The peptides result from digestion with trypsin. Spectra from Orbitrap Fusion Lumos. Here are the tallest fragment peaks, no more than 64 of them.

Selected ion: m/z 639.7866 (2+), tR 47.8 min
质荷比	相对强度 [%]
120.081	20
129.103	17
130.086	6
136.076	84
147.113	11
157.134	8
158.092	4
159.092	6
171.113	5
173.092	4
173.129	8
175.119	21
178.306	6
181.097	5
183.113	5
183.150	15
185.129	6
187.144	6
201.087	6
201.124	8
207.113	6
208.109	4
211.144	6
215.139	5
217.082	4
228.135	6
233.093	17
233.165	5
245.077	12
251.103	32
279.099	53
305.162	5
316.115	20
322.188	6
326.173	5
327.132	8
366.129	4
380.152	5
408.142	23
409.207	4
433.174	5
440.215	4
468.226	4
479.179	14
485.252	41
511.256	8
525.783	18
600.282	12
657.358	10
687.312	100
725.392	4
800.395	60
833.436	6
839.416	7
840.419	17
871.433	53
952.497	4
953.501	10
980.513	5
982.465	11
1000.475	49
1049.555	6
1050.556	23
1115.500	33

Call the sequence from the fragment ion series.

Converting the precursor at m/z 639.7866 (2+) to neutral mass gives 1277.559 Da.

y series, read from the C-terminus, beginning at water plus a proton (19.018):
y1 175.119: +156.101 = R
y2 322.188: +147.069 = F
y3 485.252: +163.064 = Y
y4 600.282: +115.030 = D
y5 687.312: +87.030 = S
y6 800.395: +113.083 = L/I
y7 871.433: +71.038 = A
y8 1000.475: +129.042 = E
y9 1115.500: +115.025 = D
Taking the last y ion from MH+ leaves 163.07 = Y

For the b series, read from the N-terminus and start from a proton (1.007):
b2 279.099: +278.092 = tentatively D + Y, or F + M, or M + M(+15.99), order unknown
b3 408.142: +129.043 = E
b4 479.179: +71.037 = A

Matched peptide: YDEAISDYFR. Calculated mass: 1277.556 Da. The steps do not tell L from I, so the letters chosen there are not shown by the ladders.

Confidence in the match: 99%
Identified fragments:
687.312	y5
136.076	Imm-Y
800.395	y6
279.099	b2
871.433	y7
1000.475	y8
485.252	y3
1115.500	y9
251.103	a2
408.142	b3
175.119	y1
120.081	Imm-F
316.115	internal DEA
479.179	b4
600.282	y4
245.077	internal DE
982.465	y8-H2O
201.124	internal IS
157.134	internal AI-CO
173.129	internal IS-CO
185.129	internal AI
201.087	internal EA
322.188	y2
305.162	y2-NH3
183.113	internal IS-H2O
468.226	y3-NH3
158.092	y1-NH3
217.082	internal DE-CO
173.092	internal EA-CO
366.129	internal SDY